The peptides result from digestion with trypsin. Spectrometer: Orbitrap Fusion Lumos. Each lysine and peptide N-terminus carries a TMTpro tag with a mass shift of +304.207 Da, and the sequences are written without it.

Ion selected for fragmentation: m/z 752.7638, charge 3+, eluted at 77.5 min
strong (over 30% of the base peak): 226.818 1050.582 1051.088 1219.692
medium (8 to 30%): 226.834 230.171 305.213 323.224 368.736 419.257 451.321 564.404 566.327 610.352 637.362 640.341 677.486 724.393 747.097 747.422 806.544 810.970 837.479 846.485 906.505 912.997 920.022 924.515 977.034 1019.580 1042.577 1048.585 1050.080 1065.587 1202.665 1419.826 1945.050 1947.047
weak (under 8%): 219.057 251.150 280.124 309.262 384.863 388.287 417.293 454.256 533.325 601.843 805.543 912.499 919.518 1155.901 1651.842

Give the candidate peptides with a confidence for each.
#1 NFASLSLPGLSEERK, very high

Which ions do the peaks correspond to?
305.213,intact tag
368.736,y3++
419.257,b1
451.321,y1
566.327,b2
601.843,y8-NH3++
610.352,y8++
637.362,b3
724.393,b4
747.097,parent-NH3+++
837.479,b5
906.505,b6-H2O
919.518,y14++
920.022,y14++ 13C
924.515,b6
1019.580,b7-H2O
1048.585,y6-NH3
1202.665,y8-NH3
1219.692,y8
1419.826,y10

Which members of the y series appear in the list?
y1, y3, y8, y10 and y14.

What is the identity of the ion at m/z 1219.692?
The peak at m/z 1219.692 is assigned to y8, which represents the last 8 residues (PGLSEERK), charge 1+.

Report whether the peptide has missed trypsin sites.
Cleavage did not occur after R14; the total is 1.